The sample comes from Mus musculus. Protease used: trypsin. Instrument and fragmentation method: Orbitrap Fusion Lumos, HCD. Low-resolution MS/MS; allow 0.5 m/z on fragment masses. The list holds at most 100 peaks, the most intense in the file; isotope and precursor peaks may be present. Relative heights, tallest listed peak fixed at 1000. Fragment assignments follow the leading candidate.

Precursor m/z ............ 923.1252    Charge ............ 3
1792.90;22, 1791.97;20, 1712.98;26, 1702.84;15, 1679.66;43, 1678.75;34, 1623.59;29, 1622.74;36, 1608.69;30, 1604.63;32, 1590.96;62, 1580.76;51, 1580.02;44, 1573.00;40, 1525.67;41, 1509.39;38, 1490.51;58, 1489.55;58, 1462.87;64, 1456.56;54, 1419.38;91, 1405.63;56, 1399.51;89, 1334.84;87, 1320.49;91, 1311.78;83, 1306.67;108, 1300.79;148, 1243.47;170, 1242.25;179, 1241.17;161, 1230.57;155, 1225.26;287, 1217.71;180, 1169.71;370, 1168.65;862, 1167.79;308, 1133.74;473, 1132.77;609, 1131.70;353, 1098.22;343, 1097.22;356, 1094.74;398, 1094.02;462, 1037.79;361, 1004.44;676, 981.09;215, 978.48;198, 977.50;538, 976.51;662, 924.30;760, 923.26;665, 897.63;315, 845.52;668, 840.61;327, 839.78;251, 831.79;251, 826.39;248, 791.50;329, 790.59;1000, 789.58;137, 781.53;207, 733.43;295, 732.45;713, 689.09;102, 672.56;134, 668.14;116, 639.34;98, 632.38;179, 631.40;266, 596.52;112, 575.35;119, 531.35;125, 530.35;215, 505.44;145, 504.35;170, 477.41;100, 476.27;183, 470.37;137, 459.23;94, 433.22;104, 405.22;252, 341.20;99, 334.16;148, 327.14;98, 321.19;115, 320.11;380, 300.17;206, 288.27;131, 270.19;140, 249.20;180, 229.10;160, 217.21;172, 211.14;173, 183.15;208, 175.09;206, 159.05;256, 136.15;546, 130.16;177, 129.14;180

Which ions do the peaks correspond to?
790.59 b15^2, 732.45 y6, 845.52 y7, 976.51 y8, 1132.77 y20^2, 136.15 Y immonium, 320.11 b3, 1097.22 y19^2, 1167.79 b22-18^2 or y21^2, 733.43 y6 iso1, 631.40 y5, 839.78 b16^2, 530.35 y4, 781.53 b15-18^2, 175.09 y1, 476.27 a5, 129.14 a2, 217.21 b4^2, 504.35 b5, 270.19 y2-18, 288.27 y2, 575.35 b6, 433.22 b4, 1334.84 y24^2, 1590.96 y14, 1679.66 b16 iso1, 1678.75 b16, 1792.90 b17 iso1, 1791.97 b17

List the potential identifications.
VGYLAASQCFHEGTDVIMLTTNQIR
Posterior probability: 99%

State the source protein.
AP-3 complex subunit delta-1 (Ap3d1, O54774), residues 93 to 117.